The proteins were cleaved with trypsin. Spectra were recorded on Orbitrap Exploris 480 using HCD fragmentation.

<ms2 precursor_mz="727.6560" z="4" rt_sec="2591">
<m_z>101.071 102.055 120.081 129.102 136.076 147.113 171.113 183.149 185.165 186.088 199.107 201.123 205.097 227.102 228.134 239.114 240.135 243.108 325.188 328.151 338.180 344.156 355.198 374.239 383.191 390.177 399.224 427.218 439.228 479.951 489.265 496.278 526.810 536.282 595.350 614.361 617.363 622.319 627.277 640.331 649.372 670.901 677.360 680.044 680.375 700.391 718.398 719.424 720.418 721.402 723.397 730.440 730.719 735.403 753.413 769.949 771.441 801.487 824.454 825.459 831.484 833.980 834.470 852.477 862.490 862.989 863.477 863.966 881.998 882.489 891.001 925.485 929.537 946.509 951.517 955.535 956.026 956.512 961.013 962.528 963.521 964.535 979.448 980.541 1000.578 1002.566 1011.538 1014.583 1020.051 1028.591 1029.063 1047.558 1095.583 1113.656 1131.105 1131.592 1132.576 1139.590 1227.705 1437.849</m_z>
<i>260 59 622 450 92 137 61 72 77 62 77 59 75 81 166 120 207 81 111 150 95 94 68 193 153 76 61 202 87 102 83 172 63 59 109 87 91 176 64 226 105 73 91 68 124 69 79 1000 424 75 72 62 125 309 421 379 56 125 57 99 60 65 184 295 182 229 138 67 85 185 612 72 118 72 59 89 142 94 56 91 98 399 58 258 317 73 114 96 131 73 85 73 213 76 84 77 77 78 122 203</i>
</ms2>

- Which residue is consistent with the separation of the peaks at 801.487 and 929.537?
  That is a gap of 128.050, so it matches glutamine (Q) (residue mass 128.059).

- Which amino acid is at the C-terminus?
  Lysine, K.

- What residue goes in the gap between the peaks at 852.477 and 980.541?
  gap=128.064; residue=glutamine (Q); residue mass=128.059

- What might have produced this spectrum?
  EKPEGVIVQFGGQTPLNIAQALKDAGVK
Confidence in the match: 0.99

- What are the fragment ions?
  719.424: y14++
120.081: imm. F
891.001: y18++
129.102: y1-H2O
753.413: b7
964.535: y19++
769.949: y15++
1000.578: y10
735.403: b7-H2O
852.477: b8
101.071: imm. Q
980.541: b9
862.989: y17++ 13C
640.331: b6
240.135: b2-H2O
1437.849: y14
374.239: y4
882.489: y18-NH3++
834.470: b8-H2O
862.490: y17++
622.319: b6-H2O
496.278: PEGVI internal
228.134: VQ internal
383.191: PEGV internal
956.026: y19-NH3++
147.113: y1
1020.051: y20-NH3++
801.487: y8
1227.705: y12
929.537: y9
325.188: PLN internal
479.951: y14+++
825.459: y16-NH3++
963.521: b9-NH3
344.156: GGQT internal
962.528: b9-H2O
617.363: y6
955.535: y19-H2O++
614.361: y12++
881.998: y18-H2O++
489.265: y5
227.102: PE internal
243.108: GGQ internal
199.107: TP internal
390.177: QFGG internal
1113.656: y11
205.097: FG internal
670.901: y13++
723.397: p-NH3++++
355.198: b3
833.980: y16++
730.440: y7
186.088: GQ internal
399.224: EGVI internal
171.113: TP-CO internal
102.055: a1